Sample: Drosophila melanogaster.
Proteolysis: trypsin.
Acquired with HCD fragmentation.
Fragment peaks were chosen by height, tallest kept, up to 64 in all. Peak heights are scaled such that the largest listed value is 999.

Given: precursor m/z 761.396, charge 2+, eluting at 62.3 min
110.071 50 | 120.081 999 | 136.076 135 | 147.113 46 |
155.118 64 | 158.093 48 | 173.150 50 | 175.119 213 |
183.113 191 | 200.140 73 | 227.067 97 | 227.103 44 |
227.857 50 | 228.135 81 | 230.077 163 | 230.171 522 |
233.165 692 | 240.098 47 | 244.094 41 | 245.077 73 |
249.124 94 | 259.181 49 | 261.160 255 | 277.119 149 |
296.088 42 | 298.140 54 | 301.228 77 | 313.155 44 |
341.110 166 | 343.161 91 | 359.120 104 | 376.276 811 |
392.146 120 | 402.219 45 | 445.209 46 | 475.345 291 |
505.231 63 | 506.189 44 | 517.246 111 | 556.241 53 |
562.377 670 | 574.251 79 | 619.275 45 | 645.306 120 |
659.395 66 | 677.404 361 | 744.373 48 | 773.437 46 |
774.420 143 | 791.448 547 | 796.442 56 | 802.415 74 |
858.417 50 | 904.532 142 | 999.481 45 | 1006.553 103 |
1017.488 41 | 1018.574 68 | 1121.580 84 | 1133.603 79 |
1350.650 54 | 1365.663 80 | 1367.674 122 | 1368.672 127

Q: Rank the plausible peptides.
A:
* [+229.1629]-GDDQVNASFLAR: near certain

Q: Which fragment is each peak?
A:
ion	m/z
imm F	120.081
tag ion	230.171
y1	175.119
b4	645.306
b3	517.246
b6	858.417
y1-NH3	158.093
b5	744.373
b2	402.219

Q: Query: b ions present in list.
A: b2, b3, b4, b5 and b6.